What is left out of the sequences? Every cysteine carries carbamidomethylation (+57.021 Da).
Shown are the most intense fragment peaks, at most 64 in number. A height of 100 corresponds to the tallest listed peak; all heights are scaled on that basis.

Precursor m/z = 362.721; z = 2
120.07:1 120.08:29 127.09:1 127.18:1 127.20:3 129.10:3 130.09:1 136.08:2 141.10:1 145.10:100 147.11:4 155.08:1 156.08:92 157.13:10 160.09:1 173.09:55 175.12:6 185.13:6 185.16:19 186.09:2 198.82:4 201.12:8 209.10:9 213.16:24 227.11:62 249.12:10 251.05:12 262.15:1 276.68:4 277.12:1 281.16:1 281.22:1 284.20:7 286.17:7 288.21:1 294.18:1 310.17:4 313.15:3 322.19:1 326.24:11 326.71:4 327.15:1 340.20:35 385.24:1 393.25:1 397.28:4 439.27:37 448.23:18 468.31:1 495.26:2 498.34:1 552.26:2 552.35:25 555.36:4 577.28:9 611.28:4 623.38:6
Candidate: TAIVIAH [99%]
Modified residues: none
Formula: C33H57N9O9
Matched intensity: 77%
Cleavages seen: 6 of 6
Measured neutral mass: 723.427 Da
Cleavage: one end was not made by the enzyme
Marked peaks:
* 156.08 = y1
* 227.11 = y2
* 340.20 = y3
* 439.27 = y4
* 552.35 = y5
* 276.68 = y5(2+)
* 623.38 = y6
* 173.09 = b2
* 286.17 = b3
* 385.24 = b4
* 209.10 = y2-H2O
* 322.19 = y3-H2O
* 155.08 = b2-H2O
* 145.10 = a2
* 157.13 = int AI-CO
* 185.13 = int AI
* 185.16 = int IV-CO
* 213.16 = int IV
* 284.20 = int AIV
* 326.24 = int IVI
* 397.28 = int AIVI

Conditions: Protease used: trypsin. How were the ions fragmented? By HCD.